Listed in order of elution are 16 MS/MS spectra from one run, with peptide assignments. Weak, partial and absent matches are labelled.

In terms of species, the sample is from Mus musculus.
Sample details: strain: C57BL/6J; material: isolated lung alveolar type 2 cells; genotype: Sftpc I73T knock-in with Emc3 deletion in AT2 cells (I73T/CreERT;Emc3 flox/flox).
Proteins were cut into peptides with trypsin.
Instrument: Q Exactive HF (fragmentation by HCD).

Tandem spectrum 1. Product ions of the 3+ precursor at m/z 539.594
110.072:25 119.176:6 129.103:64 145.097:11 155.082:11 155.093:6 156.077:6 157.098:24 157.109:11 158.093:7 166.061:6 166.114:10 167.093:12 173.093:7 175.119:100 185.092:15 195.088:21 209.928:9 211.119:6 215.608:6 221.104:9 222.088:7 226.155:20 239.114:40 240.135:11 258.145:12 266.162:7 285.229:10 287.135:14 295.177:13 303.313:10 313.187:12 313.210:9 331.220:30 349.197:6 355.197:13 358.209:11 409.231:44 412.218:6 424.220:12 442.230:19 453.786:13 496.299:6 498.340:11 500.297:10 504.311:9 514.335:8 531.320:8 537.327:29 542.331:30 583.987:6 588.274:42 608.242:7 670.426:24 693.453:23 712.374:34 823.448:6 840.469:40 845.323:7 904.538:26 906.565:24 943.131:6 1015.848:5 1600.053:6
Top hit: SPKEPGEGGGTSSDRR
Confidence in the match: 90%
Modified residues: none
Intensity explained: 31%
From protein: Rab11 family-interacting protein 1 (Rab11fip1, Q9D620)
Ions assigned: 175.119 = y1 | 588.274 = y12^2+ | 331.220 = y2 | 157.098 = b3^2+ | 442.230 = b4 | 185.092 = b2 | 355.197 = PKE internal | 295.177 = b3-H2O | 313.187 = b3 | 424.220 = b4-H2O | 157.109 = y1-H2O | 166.114 = y2^2+ | 313.210 = y2-H2O | 158.093 = y1-NH3 | 412.218 = KEPG internal

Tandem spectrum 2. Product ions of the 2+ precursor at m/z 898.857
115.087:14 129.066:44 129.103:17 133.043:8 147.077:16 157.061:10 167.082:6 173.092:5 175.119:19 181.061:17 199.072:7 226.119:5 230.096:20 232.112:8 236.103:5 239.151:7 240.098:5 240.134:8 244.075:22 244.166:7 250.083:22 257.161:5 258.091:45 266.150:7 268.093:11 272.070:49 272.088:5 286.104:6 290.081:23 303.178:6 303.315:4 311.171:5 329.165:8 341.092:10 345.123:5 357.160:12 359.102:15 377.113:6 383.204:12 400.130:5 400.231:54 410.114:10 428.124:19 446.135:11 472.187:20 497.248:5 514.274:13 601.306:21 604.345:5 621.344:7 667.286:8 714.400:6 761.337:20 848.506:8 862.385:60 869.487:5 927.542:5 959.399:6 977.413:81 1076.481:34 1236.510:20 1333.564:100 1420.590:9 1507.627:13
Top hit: EC[Carbamidomethyl]SSPC[Carbamidomethyl]VDTC[Carbamidomethyl]SNPQR
Confidence in the match: 99%
Modified residues: carbamidomethylation on C2, carbamidomethylation on C6 and carbamidomethylation on C10
Intensity explained: 67%
From protein: Mucin-2 (Muc5b, E9Q5I3)
Ions assigned: 1333.564 = y11 | 977.413 = y8 | 862.385 = y7 | 400.231 = y3 | 272.070 = b2-H2O | 258.091 = PC[Carbamidomethyl] internal | 1076.481 = y9 | 290.081 = b2 | 601.306 = y5 | 1236.510 = y10 | 472.187 = PC[Carbamidomethyl]VD internal | 761.337 = y6 | 230.096 = PC[Carbamidomethyl]-CO internal | 175.119 = y1 | 359.102 = b3-H2O | 1507.627 = y13 | 514.274 = y4 | 383.204 = y3-NH3 | 357.160 = PC[Carbamidomethyl]V internal | 446.135 = b4-H2O | 1420.590 = y12 | 667.286 = y11^2+ | 133.043 = imm. C(cam) | 377.113 = b3 | 959.399 = y8-H2O | 303.178 = y2 | 497.248 = y4-NH3 | 345.123 = SPC[Carbamidomethyl] internal | 226.119 = PQ internal

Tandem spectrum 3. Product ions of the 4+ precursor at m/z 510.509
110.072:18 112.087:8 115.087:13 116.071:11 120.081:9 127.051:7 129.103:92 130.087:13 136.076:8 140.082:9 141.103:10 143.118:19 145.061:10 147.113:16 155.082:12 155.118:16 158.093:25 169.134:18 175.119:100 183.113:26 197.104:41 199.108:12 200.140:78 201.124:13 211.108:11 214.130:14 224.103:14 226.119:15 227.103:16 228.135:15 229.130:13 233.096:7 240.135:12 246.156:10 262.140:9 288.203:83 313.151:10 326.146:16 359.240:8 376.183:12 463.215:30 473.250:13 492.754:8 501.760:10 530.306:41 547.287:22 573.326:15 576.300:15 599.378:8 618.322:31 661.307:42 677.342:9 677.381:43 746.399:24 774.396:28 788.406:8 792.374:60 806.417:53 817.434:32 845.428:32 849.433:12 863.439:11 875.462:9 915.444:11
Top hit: DGPVKPQSPEEEKAGSDLR
Confidence in the match: 90%
Modified residues: none
Intensity explained: 22%
From protein: Zinc transporter SLC39A7 (Slc39a7, Q31125)
Ions assigned: 175.119 = y1 | 288.203 = y2 | 618.322 = y6 | 158.093 = y1-NH3 | 547.287 = y5 | 240.135 = b5-H2O^2+ | 313.151 = PQS internal | 145.061 = a2 | 875.462 = y8 | 112.087 = imm. R-NH3

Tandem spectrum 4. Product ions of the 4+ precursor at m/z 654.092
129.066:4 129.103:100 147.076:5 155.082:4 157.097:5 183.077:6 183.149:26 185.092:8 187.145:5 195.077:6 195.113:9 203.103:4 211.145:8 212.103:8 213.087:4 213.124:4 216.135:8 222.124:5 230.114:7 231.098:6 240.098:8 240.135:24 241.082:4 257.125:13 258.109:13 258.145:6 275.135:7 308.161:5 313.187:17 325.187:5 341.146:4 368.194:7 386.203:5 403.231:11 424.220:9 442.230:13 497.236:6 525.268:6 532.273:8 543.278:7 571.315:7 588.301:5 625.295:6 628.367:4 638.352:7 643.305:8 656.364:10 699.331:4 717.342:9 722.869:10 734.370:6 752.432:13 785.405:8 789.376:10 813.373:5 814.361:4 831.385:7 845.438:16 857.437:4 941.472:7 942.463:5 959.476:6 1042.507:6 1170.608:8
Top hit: VELQTRADGAQC[Carbamidomethyl]ADLVLLQELDR
Confidence in the match: 60%
Other possibilities: other 40%
Ions assigned: 403.231 = y3 | 722.869 = y12^2+ | 532.273 = y4 | 643.305 = y5-NH3 | 571.315 = b5 | 386.203 = y3-NH3

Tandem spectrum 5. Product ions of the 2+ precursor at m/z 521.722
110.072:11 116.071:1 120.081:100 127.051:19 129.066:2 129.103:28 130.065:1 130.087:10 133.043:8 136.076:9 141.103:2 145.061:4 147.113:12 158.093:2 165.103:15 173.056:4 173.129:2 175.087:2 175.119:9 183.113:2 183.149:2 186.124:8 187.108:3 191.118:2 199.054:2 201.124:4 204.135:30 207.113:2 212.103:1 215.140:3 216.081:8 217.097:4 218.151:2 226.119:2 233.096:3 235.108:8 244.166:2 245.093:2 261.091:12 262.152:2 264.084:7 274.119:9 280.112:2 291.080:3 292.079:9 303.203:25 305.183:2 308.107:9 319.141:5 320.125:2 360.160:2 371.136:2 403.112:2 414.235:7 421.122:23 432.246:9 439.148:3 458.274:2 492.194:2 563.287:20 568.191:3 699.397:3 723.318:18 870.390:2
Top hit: GDFC[Carbamidomethyl]MEVGK
Confidence in the match: 99%
Modified residues: carbamidomethylation on C4
Intensity explained: 72%
From protein: Nucleoside diphosphate kinase 3 (Nme3, Q9WV85)
Ions assigned: 120.081 = imm. F | 204.135 = y2 | 129.103 = y1-H2O | 303.203 = y3 | 421.122 = C[Carbamidomethyl]ME internal | 563.287 = y5 | 723.318 = y6 | 261.091 = ME internal | 147.113 = y1 | 130.087 = y1-NH3 | 292.079 = C[Carbamidomethyl]M internal | 432.246 = y4 | 308.107 = FC[Carbamidomethyl] internal | 133.043 = imm. C(cam) | 186.124 = y2-H2O | 414.235 = y4-H2O | 264.084 = C[Carbamidomethyl]M-CO internal | 173.056 = b2 | 145.061 = a2 | 233.096 = ME-CO internal | 187.108 = y2-NH3 | 439.148 = FC[Carbamidomethyl]M internal | 568.191 = FC[Carbamidomethyl]ME internal | 403.112 = C[Carbamidomethyl]ME-H2O internal | 870.390 = y7 | 320.125 = b3 | 360.160 = MEV internal | 280.112 = FC[Carbamidomethyl]-CO internal

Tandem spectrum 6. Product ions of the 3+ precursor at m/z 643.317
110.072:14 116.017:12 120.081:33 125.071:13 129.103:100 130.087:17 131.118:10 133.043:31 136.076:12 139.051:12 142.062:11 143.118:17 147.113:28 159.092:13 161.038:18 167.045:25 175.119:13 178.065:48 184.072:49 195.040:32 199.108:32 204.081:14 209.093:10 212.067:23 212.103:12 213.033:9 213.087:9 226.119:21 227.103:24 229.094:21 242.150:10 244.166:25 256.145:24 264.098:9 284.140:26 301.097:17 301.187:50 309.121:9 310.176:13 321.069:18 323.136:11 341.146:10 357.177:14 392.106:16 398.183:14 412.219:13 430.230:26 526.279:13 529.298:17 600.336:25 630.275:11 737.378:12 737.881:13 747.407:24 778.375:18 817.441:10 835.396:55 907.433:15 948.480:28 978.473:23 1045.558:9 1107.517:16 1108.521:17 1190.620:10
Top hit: NNPEPWNKLGPNEQYK
Confidence in the match: 99%
Modified residues: none
Intensity explained: 34%
From protein: Cytochrome c oxidase subunit NDUFA4 (Ndufa4, Q62425)
Ions assigned: 129.103 = y1-H2O | 835.396 = y7 | 147.113 = y1 | 948.480 = y8 | 284.140 = y4^2+ | 212.067 = b2-NH3 | 229.094 = b2 | 778.375 = y6 | 130.087 = y1-NH3 | 398.183 = PWN internal | 737.881 = y12^2+ M+1 | 526.279 = PWNK internal | 310.176 = y2 | 159.092 = imm. W | 136.076 = imm. Y | 737.378 = y12^2+ | 323.136 = NPE-H2O internal | 1190.620 = y10 | 341.146 = NPE internal | 309.121 = b3-NH3
Further peaks fit a co-eluting peptide: C[Carbamidomethyl]C[Carbamidomethyl]AADDKEAC[Carbamidomethyl]FAVEGPK, 3+, precursor 643.27. Ions: 244.166 = y2 | 301.187 = y3 | 321.069 = b2 | 392.106 = b3 | 430.230 = y4 | 529.298 = y5 | 600.336 = y6 | 747.407 = y7 | 907.433 = y8 | 978.473 = y9 | 1107.517 = y10

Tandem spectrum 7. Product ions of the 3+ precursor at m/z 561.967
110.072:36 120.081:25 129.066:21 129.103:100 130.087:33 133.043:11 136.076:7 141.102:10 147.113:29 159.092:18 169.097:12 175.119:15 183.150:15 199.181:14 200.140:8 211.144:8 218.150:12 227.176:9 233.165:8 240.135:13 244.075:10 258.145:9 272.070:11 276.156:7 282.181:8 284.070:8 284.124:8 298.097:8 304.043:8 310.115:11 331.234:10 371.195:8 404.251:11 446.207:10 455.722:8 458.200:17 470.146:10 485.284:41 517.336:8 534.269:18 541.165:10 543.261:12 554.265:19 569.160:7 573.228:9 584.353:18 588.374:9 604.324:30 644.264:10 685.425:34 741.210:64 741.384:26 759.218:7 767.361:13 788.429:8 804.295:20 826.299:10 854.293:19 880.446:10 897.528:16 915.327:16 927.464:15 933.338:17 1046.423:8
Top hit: AKDMPPLMDPALKEK
Confidence in the match: 99%
Modified residues: none
Intensity explained: 26%
From protein: Glutathione S-transferase theta-3 (Gstt3, Q99L20)
Ions assigned: 129.103 = y1-H2O | 685.425 = y6 | 130.087 = y1-NH3 | 147.113 = y1 | 543.261 = b5 | 404.251 = y3 | 446.207 = b4 | 588.374 = y5 | 258.145 = y2-H2O | 517.336 = y4 | 200.140 = b2 | 276.156 = y2

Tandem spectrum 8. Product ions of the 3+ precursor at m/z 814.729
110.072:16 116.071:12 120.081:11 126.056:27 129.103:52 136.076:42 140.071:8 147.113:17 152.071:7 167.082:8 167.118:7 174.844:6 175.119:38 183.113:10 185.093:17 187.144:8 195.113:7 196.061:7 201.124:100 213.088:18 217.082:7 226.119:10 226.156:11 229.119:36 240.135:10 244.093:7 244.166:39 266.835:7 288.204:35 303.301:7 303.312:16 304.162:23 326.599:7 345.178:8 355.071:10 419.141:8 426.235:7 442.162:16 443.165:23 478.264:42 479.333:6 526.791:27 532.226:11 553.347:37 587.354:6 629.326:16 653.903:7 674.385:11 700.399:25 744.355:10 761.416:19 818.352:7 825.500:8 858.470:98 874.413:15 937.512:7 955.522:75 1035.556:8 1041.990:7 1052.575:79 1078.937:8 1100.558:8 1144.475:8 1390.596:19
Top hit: DLSDTDKVGDGATDPPPSSAVELR
Confidence in the match: 90%
Modified residues: none
Intensity explained: 56%
From protein: A-kinase anchor protein 13 (Akap13, E9Q394)
Ions assigned: 201.124 = a2 | 858.470 = y8 | 1052.575 = y10 | 955.522 = y9 | 478.264 = y9^2+ | 175.119 = y1 | 229.119 = b2 | 288.204 = y2 | 526.791 = y10^2+ | 761.416 = y7 | 1390.596 = b14 | 213.088 = DP internal | 185.093 = PS internal | 874.413 = b8 | 532.226 = b5 | 674.385 = y6 | 419.141 = SDTD internal | 345.178 = TDK internal | 1035.556 = y10-NH3 | 167.082 = PS-H2O internal | 167.118 = PP-CO internal | 937.512 = y9-H2O | 244.093 = DGA internal | 217.082 = DT internal | 195.113 = PP internal | 587.354 = y5

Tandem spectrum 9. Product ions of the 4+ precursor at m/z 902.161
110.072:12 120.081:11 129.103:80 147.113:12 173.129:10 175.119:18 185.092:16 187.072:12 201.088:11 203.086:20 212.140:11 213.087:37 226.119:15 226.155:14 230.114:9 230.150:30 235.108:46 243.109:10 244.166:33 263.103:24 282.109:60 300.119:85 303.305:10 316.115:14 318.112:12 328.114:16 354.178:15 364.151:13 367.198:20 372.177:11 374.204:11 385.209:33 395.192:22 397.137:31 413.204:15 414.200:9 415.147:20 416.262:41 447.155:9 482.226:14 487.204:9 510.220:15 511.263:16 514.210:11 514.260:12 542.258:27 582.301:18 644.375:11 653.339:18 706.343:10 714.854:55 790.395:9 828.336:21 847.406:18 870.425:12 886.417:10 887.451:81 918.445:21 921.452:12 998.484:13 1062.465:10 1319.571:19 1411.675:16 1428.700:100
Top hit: DFTKPQQC[Carbamidomethyl]GAGEMAEDPDSIPSTQQPHAAHNQL
Confidence in the match: 90%
Modified residues: carbamidomethylation on C8
Intensity explained: 57%
Ions assigned: 1428.700 = y13 | 300.119 = PDS internal | 887.451 = y8 | 282.109 = PDS-H2O internal | 714.854 = y13^2+ | 235.108 = a2 | 385.209 = SIPS internal | 542.258 = PSTQQ internal | 263.103 = b2 | 415.147 = DPDS internal | 1319.571 = b12 | 653.339 = y6 | 582.301 = y5 | 511.263 = y4 | 328.114 = DPD internal | 1411.675 = y13-NH3 | 354.178 = PQQ internal | 413.204 = PDSI internal | 316.115 = AED internal | 364.151 = b3 | 998.484 = y9-NH3 | 110.072 = imm. H | 870.425 = y8-NH3 | 318.112 = GEM internal | 120.081 = imm. F | 514.210 = PQQC[Carbamidomethyl] internal | 374.204 = y3 | 1062.465 = b9 | 706.343 = y13-NH3^2+ | 414.200 = PSTQ internal | 790.395 = y7 | 447.155 = MAED internal

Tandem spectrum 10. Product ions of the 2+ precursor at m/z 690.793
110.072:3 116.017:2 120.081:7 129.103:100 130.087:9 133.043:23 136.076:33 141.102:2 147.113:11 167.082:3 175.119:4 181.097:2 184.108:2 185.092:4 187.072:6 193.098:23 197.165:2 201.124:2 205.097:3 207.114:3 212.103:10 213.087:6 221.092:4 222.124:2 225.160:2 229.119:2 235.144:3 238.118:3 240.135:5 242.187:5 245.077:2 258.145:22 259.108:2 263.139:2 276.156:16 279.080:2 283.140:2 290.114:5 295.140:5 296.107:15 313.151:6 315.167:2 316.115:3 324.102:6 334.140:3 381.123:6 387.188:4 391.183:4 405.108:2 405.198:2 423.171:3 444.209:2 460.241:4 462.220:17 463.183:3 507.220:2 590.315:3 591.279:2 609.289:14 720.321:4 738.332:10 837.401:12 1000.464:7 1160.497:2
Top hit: GYC[Carbamidomethyl]YVEFGEEK
Confidence in the match: 99%
Modified residues: carbamidomethylation on C3
Intensity explained: 79%
From protein: Spliceosome associated factor 3, U4/U6 recycling protein (Sart3, Q9JLI8)
Ions assigned: 129.103 = y1-H2O | 136.076 = imm. Y | 133.043 = imm. C(cam) | 193.098 = a2 | 258.145 = y2-H2O | 462.220 = y4 | 276.156 = y2 | 296.107 = YC[Carbamidomethyl]-CO internal | 609.289 = y5 | 837.401 = y7 | 147.113 = y1 | 738.332 = y6 | 130.087 = y1-NH3 | 120.081 = imm. F | 1000.464 = y8 | 324.102 = YC[Carbamidomethyl] internal | 381.123 = b3 | 187.072 = GE internal | 387.188 = y3-H2O | 221.092 = b2 | 720.321 = y6-H2O | 334.140 = EFG internal | 316.115 = GEE internal | 463.183 = EFGE internal | 235.144 = YV-CO internal | 423.171 = C[Carbamidomethyl]YV internal | 205.097 = FG internal | 229.119 = VE internal | 263.139 = YV internal | 444.209 = y4-H2O | 1160.497 = y9 | 405.198 = y3 | 201.124 = VE-CO internal | 591.279 = y5-H2O

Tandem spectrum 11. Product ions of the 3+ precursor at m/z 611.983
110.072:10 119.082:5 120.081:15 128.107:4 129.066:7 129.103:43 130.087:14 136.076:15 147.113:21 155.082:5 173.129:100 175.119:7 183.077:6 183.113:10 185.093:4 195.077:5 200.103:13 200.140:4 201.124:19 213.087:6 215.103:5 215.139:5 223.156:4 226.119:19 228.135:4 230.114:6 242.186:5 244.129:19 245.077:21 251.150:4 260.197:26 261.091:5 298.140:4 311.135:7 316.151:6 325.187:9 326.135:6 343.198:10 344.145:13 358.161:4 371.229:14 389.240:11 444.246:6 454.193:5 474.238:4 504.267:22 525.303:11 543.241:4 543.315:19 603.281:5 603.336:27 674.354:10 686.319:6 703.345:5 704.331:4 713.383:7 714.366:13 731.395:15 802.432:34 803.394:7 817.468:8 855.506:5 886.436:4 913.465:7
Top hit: SLDKVMETQAQVDELK
Confidence in the match: 99%
Modified residues: none
Intensity explained: 76%
From protein: Vesicle-associated membrane protein 7 (Vamp7, P70280)
Ions assigned: 173.129 = a2 | 129.103 = y1-H2O | 802.432 = y7 | 603.336 = y5 | 260.197 = y2 | 504.267 = y4 | 245.077 = DE internal | 147.113 = y1 | 244.129 = DK internal | 201.124 = b2 | 543.315 = b5 | 731.395 = y6 | 371.229 = y3-H2O | 130.087 = y1-NH3 | 344.145 = VDE internal | 714.366 = y6-NH3 | 200.103 = QA internal | 389.240 = y3 | 525.303 = b5-H2O | 674.354 = b6 | 183.113 = b2-H2O | 343.198 = DKV internal | 913.465 = y8-NH3 | 803.394 = b7 | 713.383 = y6-H2O | 316.151 = b3 | 326.135 = VDE-H2O internal | 444.246 = b4 | 230.114 = TQ internal | 215.103 = VD internal | 261.091 = ME internal | 242.186 = y2-H2O | 358.161 = DEL internal | 474.238 = DKVM internal | 298.140 = b3-H2O | 228.135 = QV internal | 200.140 = QV-CO internal | 886.436 = b8-H2O

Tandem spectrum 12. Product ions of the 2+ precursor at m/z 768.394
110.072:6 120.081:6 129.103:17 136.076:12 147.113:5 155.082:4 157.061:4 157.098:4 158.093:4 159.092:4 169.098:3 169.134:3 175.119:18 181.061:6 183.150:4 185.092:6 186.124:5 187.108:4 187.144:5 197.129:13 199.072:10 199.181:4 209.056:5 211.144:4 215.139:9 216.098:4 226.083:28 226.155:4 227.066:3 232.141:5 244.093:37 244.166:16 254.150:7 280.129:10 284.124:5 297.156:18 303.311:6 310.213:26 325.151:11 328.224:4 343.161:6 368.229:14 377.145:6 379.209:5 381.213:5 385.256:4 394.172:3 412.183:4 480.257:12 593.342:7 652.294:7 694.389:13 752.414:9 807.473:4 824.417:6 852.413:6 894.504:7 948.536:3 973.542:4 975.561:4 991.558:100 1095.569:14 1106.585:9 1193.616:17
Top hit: ENVSDPSLTITFGR
Confidence in the match: 99%
Modified residues: none
Intensity explained: 61%
From protein: Lysosome-associated membrane glycoprotein 1 (Lamp1, P11438)
Ions assigned: 991.558 = y9 | 244.093 = b2 | 226.083 = b2-H2O | 310.213 = LTI-H2O internal | 175.119 = y1 | 1193.616 = y11 | 197.129 = LT-H2O internal | 694.389 = y6 | 480.257 = y4 | 325.151 = b3-H2O | 1106.585 = y10 | 215.139 = LT internal | 593.342 = y5 | 894.504 = y8 | 343.161 = b3 | 120.081 = imm. F | 185.092 = PS internal | 187.144 = LT-CO internal | 379.209 = y3 | 232.141 = y2 | 807.473 = y7 | 973.542 = y9-H2O | 187.108 = VS internal | 216.098 = a2 | 412.183 = b4-H2O | 158.093 = y1-NH3 | 157.098 = PS-CO internal | 328.224 = LTI internal | 227.066 = b2-NH3 | 169.098 = VS-H2O internal

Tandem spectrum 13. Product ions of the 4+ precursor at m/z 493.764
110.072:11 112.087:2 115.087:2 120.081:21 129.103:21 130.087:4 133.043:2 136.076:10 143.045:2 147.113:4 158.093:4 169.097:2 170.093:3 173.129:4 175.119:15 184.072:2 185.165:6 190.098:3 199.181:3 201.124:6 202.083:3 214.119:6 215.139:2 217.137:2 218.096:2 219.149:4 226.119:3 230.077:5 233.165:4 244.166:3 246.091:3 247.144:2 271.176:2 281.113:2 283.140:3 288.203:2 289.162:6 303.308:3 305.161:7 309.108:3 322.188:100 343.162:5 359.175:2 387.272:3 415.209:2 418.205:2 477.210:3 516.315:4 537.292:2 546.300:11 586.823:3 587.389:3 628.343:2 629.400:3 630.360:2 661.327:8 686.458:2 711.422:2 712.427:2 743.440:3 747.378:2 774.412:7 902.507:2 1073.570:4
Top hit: NDIVNMLVGNKIDKENR
Confidence in the match: 99%
Modified residues: none
Intensity explained: 22%
From protein: Ras-related protein Rab-18 (Rab18, P35293)
Ions assigned: 175.119 = y1 | 546.300 = y4 | 661.327 = y5 | 774.412 = y6 | 289.162 = y2 | 343.162 = b3 | 230.077 = b2 | 158.093 = y1-NH3 | 1073.570 = y9 | 586.823 = y10^2+ | 202.083 = a2 | 537.292 = y9^2+ | 418.205 = y3 | 359.175 = NML internal | 112.087 = imm. R-NH3 | 902.507 = y7

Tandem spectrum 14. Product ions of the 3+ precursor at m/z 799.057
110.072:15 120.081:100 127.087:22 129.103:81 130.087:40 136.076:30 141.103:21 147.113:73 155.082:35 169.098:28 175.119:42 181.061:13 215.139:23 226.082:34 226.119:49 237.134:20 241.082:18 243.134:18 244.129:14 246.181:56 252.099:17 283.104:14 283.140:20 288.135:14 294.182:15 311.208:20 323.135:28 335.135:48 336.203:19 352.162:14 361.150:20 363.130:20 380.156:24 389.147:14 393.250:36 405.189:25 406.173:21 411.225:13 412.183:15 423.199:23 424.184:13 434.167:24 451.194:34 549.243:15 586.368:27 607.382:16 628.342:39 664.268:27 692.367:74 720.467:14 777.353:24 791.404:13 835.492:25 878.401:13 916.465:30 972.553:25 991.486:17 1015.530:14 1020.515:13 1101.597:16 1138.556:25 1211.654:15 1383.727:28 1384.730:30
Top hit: ENGPALEEGDPGQEHDITLFVK
Confidence in the match: 90%
Modified residues: none
Intensity explained: 52%
From protein: Chloride intracellular channel protein 6 (Clic6, Q8BHB9)
Ions assigned: 120.081 = imm. F | 129.103 = y1-H2O | 692.367 = y12^2+ | 147.113 = y1 | 246.181 = y2 | 226.119 = GPA internal | 130.087 = y1-NH3 | 393.250 = y3 | 451.194 = b5-H2O | 226.082 = b2-H2O | 1384.730 = y12 M+1 | 1383.727 = y12 | 664.268 = PGQEHD internal | 835.492 = y7 | 972.553 = y8 | 380.156 = b4-H2O | 283.140 = PGQ internal | 1101.597 = y9 | 607.382 = y5 | 1211.654 = y10-H2O | 412.183 = PGQE internal | 110.072 = imm. H | 549.243 = PGQEH internal | 283.104 = b3-H2O | 720.467 = y6 | 411.225 = PALE internal

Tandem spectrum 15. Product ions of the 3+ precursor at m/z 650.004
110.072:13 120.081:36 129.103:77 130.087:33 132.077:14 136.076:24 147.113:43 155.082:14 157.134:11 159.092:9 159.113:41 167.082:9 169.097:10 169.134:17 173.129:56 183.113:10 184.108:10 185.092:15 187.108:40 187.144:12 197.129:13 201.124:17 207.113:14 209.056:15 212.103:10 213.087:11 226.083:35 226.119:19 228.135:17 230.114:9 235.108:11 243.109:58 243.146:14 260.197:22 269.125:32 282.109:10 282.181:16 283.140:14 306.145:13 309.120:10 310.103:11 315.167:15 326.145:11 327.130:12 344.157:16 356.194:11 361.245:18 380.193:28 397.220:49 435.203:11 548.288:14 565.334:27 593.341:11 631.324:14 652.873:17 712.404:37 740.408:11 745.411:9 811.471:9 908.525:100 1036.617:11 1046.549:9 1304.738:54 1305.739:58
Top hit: YAAIDPSVVSAEELEVQK
Confidence in the match: 60%
Other possibilities: other 40%
Ions assigned: 129.103 = y1-H2O | 147.113 = y1 | 130.087 = y1-NH3 | 136.076 = imm. Y | 548.288 = y15^3+ | 207.113 = a2 | 306.145 = b3 | 235.108 = b2 | 745.411 = y6
Further peaks fit a co-eluting peptide: VSINQTPGNKPVFGFTIK, 3+, precursor 649.70. Ions: 187.108 = b2 | 260.197 = y2 | 361.245 = y3 | 565.334 = y5 | 712.404 = y6 | 811.471 = y7 | 908.525 = y8 | 1036.617 = y9 | 1304.738 = y12

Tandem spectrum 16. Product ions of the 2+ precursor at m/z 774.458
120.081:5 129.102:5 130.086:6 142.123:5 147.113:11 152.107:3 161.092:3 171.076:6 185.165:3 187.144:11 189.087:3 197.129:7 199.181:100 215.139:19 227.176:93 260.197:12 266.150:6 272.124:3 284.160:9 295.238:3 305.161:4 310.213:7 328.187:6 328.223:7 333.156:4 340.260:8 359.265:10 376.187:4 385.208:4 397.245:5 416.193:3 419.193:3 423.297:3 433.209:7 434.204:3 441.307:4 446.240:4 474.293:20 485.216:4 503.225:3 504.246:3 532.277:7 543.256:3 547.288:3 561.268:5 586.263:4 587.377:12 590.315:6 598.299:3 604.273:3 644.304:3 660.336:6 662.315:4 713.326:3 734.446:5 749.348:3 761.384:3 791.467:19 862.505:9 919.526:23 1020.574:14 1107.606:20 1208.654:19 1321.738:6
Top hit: LLLTSTGAGFIDVIK
Confidence in the match: 99%
Modified residues: none
Intensity explained: 80%
From protein: Chitinase-like protein 4 (Chil4, Q91Z98)
Ions assigned: 199.181 = a2 | 227.176 = b2 | 919.526 = y9 | 474.293 = y4 | 1107.606 = y11 | 791.467 = y7 | 215.139 = LT internal | 1208.654 = y12 | 1020.574 = y10 | 260.197 = y2 | 587.377 = y5 | 147.113 = y1 | 187.144 = LT-CO internal | 359.265 = y3 | 862.505 = y8 | 340.260 = b3 | 310.213 = LLT-H2O internal | 433.209 = GFID internal | 328.223 = LLT internal | 197.129 = LT-H2O internal | 1321.738 = y13 | 130.086 = y1-NH3 | 171.076 = TS-H2O internal | 328.187 = IDV internal | 129.102 = y1-H2O | 734.446 = y6 | 120.081 = imm. F | 376.187 = FID internal | 441.307 = b4 | 333.156 = GAGF internal | 423.297 = b4-H2O | 189.087 = TS internal | 161.092 = TS-CO internal